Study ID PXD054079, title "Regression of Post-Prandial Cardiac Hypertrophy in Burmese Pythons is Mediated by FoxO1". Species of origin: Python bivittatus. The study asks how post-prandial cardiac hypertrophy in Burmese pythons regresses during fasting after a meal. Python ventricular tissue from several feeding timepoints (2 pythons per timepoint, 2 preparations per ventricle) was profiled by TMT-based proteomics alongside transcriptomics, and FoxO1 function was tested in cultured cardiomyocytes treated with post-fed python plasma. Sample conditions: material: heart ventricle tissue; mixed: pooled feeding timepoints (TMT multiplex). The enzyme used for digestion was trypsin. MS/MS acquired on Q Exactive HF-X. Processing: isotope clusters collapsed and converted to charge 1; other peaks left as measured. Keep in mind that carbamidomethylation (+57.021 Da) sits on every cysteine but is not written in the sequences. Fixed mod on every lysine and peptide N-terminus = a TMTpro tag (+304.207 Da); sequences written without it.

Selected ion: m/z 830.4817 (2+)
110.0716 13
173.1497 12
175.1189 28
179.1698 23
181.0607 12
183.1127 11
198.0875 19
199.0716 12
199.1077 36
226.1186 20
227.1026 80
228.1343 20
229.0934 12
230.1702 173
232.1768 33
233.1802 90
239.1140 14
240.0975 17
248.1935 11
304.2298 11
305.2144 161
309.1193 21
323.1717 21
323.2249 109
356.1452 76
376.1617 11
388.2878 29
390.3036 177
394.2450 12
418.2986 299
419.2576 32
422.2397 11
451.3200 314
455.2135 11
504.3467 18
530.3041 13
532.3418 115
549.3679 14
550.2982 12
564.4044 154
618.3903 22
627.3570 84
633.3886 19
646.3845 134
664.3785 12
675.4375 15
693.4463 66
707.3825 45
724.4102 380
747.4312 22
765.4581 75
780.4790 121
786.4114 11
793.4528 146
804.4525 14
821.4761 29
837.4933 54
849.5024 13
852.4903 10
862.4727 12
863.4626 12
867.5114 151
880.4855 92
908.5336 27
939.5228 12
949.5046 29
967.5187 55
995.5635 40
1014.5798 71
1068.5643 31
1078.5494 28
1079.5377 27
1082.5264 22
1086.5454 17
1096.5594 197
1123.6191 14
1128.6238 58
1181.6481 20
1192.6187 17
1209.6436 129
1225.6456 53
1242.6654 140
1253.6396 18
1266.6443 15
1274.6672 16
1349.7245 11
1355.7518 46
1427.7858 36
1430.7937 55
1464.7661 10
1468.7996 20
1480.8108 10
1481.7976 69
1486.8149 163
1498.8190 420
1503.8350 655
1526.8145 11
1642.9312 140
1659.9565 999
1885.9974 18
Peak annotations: tag ion at 305.2144; internal NNF at 376.1617; a1 at 390.3036; b1 at 418.2986; y1 at 451.3200; a2 at 504.3467; b2 at 532.3418; y2 at 564.4044; a3 at 618.3903; b3 at 646.3845; y3-H2O at 675.4375; y3 at 693.4463; a4 at 765.4581; y4 at 780.4790; b4 at 793.4528; prec-H2O++ at 821.4761; y5-H2O at 849.5024; a5 at 852.4903; b5-H2O at 862.4727; b5-NH3 at 863.4626; y5 at 867.5114; b5 at 880.4855; a6 at 939.5228; b6-H2O at 949.5046; b6 at 967.5187; y6 at 1014.5798; a7 at 1068.5643; b7-H2O at 1078.5494; b7-NH3 at 1079.5377; b7 at 1096.5594; y7 at 1128.6238; a8 at 1181.6481; b8-NH3 at 1192.6187; b8 at 1209.6436; y8-NH3 at 1225.6456; y8 at 1242.6654; prec at 1659.9565
Assignment: INNFSSEIK
Match probability: 0.99
Molecular formula: C62[13C]14H124N14[15N]4O22 | Error: -0.0 ppm | Explained intensity: 54% | Bond coverage: 8 of 8 | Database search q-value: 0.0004 | Protein: Plastin-3 (PLS3, A0A9F2PLN9) | Position in protein: 287-295 | Species: Python bivittatus | Residues whose order the peaks leave open: none